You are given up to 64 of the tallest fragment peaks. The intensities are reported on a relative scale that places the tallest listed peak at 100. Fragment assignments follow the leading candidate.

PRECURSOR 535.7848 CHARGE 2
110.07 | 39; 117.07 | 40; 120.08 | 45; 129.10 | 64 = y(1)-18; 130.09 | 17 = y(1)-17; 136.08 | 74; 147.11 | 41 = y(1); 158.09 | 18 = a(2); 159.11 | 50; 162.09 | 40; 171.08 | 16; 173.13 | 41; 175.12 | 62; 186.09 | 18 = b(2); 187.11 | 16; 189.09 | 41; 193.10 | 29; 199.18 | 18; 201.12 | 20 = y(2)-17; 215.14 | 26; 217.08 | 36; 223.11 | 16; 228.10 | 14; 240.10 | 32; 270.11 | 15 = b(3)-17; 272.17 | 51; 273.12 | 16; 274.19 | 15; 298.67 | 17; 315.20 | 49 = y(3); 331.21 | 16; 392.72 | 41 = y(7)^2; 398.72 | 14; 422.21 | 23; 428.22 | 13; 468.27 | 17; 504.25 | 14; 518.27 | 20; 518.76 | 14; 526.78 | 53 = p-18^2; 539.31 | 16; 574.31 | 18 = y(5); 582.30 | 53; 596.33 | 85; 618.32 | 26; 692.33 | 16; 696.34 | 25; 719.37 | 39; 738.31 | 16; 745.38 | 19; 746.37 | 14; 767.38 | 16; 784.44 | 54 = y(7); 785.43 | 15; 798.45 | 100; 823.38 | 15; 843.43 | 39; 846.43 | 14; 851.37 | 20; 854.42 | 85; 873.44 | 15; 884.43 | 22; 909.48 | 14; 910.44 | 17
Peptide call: QGTPLC[Carbamidomethyl]VPAK
Estimated confidence: 99%
Elemental formula: C46H79N13O14S | Calculated mass: 1069.5590 Da | Mass error: -3.7 ppm | Bond coverage: 5 of 9 | Neutral mass: 1069.555 Da | Residues the ladder does not order: Q1-G2, P4-L5, C6-V7, P8-A9

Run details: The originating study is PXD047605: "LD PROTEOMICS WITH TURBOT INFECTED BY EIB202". The sample was obtained from Scophthalmus maximus. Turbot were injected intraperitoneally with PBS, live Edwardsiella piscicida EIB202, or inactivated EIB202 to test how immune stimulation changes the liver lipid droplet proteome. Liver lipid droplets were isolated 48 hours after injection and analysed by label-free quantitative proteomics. Sample conditions: material: liver lipid droplets; time: 48 hours post-injection; treatment: PBS injection (control). The protein sample was treated with trypsin for digestion. The spectra come from Q Exactive HF, and fragmentation was by HCD.